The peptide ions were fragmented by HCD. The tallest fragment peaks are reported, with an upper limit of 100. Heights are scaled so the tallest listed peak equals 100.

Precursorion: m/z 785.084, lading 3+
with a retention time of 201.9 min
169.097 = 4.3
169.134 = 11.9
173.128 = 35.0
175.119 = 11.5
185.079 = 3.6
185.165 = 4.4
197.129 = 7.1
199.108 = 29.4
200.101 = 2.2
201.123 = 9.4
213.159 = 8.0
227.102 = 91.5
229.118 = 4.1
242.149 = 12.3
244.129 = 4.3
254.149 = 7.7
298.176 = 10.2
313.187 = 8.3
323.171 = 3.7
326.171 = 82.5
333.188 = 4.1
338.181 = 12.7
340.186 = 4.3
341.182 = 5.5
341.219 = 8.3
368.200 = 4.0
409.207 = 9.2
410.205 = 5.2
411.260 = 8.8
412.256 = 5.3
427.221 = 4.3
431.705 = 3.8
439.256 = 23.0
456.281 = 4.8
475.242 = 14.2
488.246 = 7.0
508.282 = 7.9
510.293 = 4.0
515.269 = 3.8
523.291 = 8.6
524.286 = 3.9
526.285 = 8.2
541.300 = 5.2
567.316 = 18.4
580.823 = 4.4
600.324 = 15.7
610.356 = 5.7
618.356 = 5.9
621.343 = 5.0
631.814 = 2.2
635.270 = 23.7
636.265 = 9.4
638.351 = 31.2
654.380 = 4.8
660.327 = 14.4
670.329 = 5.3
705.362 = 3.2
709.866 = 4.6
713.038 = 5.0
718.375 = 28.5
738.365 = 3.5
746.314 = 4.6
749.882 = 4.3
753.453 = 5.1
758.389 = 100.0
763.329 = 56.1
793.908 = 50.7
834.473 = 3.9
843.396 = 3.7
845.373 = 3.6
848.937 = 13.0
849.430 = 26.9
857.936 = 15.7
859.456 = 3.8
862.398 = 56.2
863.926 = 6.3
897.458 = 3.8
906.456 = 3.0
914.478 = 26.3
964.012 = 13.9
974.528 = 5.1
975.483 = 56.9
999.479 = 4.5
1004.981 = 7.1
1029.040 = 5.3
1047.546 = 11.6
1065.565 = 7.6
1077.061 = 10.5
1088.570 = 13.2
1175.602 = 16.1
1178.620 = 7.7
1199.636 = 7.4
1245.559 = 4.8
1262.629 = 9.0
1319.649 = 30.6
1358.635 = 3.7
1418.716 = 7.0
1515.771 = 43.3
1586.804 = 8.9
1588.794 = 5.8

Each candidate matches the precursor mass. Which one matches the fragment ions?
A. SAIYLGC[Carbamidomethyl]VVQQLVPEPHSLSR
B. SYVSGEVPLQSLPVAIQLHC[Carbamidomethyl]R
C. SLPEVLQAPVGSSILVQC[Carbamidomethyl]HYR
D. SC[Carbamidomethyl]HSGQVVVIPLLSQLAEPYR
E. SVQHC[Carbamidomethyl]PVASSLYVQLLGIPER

SLPEVLQAPVGSSILVQC[Carbamidomethyl]HYR, choice C. The matched b and y ions number 1 for A, 2 for B, 29 for C, 2 for D and 1 for E.

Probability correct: 0.99
Peaks accounted for:
int. AP 169.097
int. PV-CO 169.134
a2 173.128
y1 175.119
int. VL-CO 185.165
int. PV 197.129
int. PE-CO 199.108
int. QA 200.101
b2 201.123
int. VL 213.159
int. PE 227.102
int. EV 229.118
int. LQ 242.149
int. VGS 244.129
int. PVG 254.149
b3 298.176
int. LQA 313.187
int. PEV 326.171
y2 338.181
int. LPE 340.186
int. PVGS 341.182
int. VLQ 341.219
b4-H2O 409.207
int. VLQA 412.256
b4 427.221
y6++ 431.705
int. LPEV 439.256
y3 475.242
y7++ 488.246
b5-H2O 508.282
b5 526.285
int. PVGSSI 541.300
int. PEVLQ 567.316
y10++ 631.814
y4 635.270
int. PEVLQA 638.351
y11++ 660.327
y12++ 709.866
y19+++ 718.375
y13-NH3++ 749.882
y13++ 758.389
y5 763.329
y14++ 793.908
y6-NH3 845.373
y15-H2O++ 848.937
y15-NH3++ 849.430
y15++ 857.936
y6 862.398
y16++ 914.478
y17++ 964.012
y7 975.483
y19++ 1077.061
y8 1088.570
y9 1175.602
y10 1262.629
y11 1319.649
y12 1418.716
y13 1515.771
y14 1586.804